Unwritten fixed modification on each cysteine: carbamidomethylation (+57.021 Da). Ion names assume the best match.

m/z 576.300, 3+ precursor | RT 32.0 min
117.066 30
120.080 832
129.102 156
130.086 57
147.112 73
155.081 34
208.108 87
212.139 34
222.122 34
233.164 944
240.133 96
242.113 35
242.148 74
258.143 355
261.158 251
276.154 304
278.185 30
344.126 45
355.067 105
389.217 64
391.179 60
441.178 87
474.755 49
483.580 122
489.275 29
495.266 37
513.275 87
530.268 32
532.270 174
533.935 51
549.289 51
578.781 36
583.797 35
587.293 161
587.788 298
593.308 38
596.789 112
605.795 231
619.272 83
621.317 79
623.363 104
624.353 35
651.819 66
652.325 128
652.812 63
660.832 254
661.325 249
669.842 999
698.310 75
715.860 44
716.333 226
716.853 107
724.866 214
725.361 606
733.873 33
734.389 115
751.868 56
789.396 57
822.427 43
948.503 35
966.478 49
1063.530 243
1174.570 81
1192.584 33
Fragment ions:
120.080 imm. F
129.102 y1-H2O+
130.086 y1-NH3+
147.112 y1+
155.081 int PG
233.164 a2+
242.113 int PGS
242.148 int LQ
258.143 y2-H2O+
261.158 b2+
276.154 y2+
344.126 int PMD
389.217 b3+
391.179 y3+
441.178 int PPMD
495.266 int PGSPR
549.289 y9++
583.797 y10-H2O++
619.272 y5+
621.317 y11++
623.363 int PGSPRK
660.832 y12-H2O++
661.325 y12-NH3++
669.842 y12++
698.310 y6-H2O+
724.866 y13-H2O++
725.361 y13-NH3++
733.873 y13++
Assignment: FLQPGSPRKPPMDEK
Chance of being right: 99%
Calculated mass: 1725.8872 Da | Explained intensity: 66% | Neutral mass: 1725.878 Da

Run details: The sample was sourced from Homo sapiens. Protease: trypsin. The fragments were produced by HCD.